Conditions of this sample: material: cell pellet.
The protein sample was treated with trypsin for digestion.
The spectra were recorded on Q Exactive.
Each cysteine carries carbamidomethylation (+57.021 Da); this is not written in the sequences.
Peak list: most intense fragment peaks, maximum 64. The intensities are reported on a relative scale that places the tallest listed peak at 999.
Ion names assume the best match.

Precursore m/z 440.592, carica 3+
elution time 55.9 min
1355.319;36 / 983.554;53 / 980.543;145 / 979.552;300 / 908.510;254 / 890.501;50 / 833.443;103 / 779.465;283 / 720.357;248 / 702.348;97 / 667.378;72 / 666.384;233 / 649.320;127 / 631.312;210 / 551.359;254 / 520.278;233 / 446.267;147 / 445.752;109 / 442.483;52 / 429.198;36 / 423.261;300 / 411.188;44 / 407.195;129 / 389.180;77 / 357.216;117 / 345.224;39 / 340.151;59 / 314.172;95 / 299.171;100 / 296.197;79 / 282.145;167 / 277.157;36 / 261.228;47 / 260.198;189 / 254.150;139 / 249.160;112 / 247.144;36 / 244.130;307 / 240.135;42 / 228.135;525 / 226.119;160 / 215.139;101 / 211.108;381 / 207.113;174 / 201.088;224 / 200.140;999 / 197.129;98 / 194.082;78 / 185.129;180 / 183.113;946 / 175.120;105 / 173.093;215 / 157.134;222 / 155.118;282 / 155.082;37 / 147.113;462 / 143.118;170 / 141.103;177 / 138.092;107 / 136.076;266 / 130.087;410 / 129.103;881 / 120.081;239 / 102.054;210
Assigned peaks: {"147.11": "y1 +K", "260.20": "y2 +I", "423.26": "y3 +Y", "551.36": "y4 +K", "666.38": "y5 +D", "779.47": "y6 +I", "908.51": "y7 +E", "979.55": "y8 +A", "228.14": "b2 +LN", "129.10": "y1-H2O", "130.09": "y1-NH3", "890.50": "y7-H2O", "445.75": "y7-H2O(2+)", "211.11": "b2-NH3", "200.14": "a2", "299.17": "int. NLA", "314.17": "int. LAE", "357.22": "int. IDK", "407.20": "int. DKY", "429.20": "int. AEID", "520.28": "int. IDKY", "102.05": "immonium E", "136.08": "immonium Y"}
Rank 1: LNLAEIDKYIK
Match confidence: 99%
Next best: none in contention
Molecular formula: C61H102N14O18
Calculated monoisotopic mass: 1318.7497 Da
Bond coverage: 9 of 10
Order taken from the database: L1-N2